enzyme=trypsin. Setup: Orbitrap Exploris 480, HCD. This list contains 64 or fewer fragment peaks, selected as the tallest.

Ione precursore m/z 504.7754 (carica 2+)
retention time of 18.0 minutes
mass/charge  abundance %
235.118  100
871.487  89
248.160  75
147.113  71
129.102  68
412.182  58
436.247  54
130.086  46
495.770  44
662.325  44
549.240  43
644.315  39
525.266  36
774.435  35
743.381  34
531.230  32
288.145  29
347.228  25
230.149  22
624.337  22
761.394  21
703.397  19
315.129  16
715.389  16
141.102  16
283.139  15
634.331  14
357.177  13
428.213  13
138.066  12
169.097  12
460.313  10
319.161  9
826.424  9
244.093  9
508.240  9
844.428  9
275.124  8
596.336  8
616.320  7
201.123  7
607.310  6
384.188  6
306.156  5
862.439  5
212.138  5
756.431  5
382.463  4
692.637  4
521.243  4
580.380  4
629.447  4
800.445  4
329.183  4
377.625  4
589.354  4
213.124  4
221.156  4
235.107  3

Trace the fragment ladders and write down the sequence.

Taking the precursor at m/z 504.7754 with its charge of 2+, we get a neutral mass of 1007.536 Da.

Stepping through the y ions from the C-terminus, beginning from water plus a proton (19.018):
y1 147.113: +128.095 = K
y2 248.160: +101.047 = T
y3 347.228: +99.068 = V
y4 460.313: +113.085 = L/I
y5 589.354: +129.041 = E
y6 703.397: +114.043 = N
y7 774.435: +71.038 = A
y8 871.487: +97.052 = P
Subtract the last y ion from the whole peptide (MH+): 137.06 = H

b series, N-terminal end first, starting from the mass of a proton (1.007):
b2 235.118: +234.111 = a mass that would fit A + Y, or F + S, or H + P
b3 306.156: +71.038 = A
b5 549.240: +243.084 = a mass that would fit D + Q, or E + N, or G + W
b6 662.325: +113.085 = L/I
b7 761.394: +99.069 = V
b8 862.439: +101.045 = T
MH+ - H2O - last b ion: 128.09 = K

Matched to HPANEIVTK, 1007.540 Da calc. Note that the steps do not separate L from I.

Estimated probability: 99%
Assignments:
129.102 y(1)-H2O
130.086 y(1)-NH3
141.102 PA-CO internal
147.113 y(1)
169.097 PA internal
201.123 VT internal
230.149 y(2)-H2O
235.118 b(2)
244.093 NE internal
248.160 y(2)
275.124 b(5) 2+
283.139 PAN internal
288.145 b(3)-H2O
306.156 b(3)
315.129 ANE internal
347.228 y(3)
357.177 NEI internal
412.182 PANE internal
428.213 ANEI internal
436.247 y(8) 2+
460.313 y(4)
495.770 parent-H2O 2+
521.243 a(5)
525.266 PANEI internal
531.230 b(5)-H2O
549.240 b(5)
589.354 y(5)
624.337 PANEIV internal
634.331 a(6)
644.315 b(6)-H2O
662.325 b(6)
703.397 y(6)
743.381 b(7)-H2O
761.394 b(7)
774.435 y(7)
844.428 b(8)-H2O
862.439 b(8)
871.487 y(8)